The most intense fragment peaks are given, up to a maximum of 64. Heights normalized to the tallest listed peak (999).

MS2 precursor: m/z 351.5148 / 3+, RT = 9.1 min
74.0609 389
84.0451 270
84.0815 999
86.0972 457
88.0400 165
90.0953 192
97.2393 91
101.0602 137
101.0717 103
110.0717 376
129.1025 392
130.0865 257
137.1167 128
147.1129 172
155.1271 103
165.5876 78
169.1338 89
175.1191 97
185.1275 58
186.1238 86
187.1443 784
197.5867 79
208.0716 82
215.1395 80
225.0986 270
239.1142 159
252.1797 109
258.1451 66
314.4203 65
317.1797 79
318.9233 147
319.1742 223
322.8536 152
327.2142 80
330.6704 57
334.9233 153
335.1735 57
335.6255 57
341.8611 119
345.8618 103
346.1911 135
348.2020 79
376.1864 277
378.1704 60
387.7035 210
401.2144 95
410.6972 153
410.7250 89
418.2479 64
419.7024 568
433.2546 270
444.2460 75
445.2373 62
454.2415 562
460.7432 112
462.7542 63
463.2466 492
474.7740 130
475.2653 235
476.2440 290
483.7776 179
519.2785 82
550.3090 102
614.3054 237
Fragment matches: 155.1271 y1; 252.1797 y2; 614.3054 y5; 376.1864 y6++; 419.7024 y7++; 476.2440 y8++; 215.1395 b2; 137.1167 y1-H2O; 550.3090 y5-CH4SO; 387.7035 y7-CH4SO++; 410.6972 y7-H2O++; 444.2460 y8-CH4SO++; 74.0609 a1; 187.1443 a2; 84.0451 imm. Q-NH3; 86.0972 imm. L/I; 101.0717 imm. Q; 110.0717 imm. H
Suggested sequence: TLSHSQM(+15.99)PK(+8.01)
Conf.: 99%
Elemental formula: C37[13C]6H73N11[15N]2O15S
Theoretical neutral mass: 1051.5212 Da
Matched intensity: 39%
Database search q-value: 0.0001
Neutral mass: 1051.523 Da
Stretches of unproven order: S5-M7

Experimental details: Origin (species): Drosophila melanogaster. Sample conditions: strain: S2R+; material: cells; silac mix: Hakai knockdown (heavy) vs lacZ control knockdown (light), forward. Digestion enzyme: trypsin. Acquisition: HCD on Q Exactive Plus.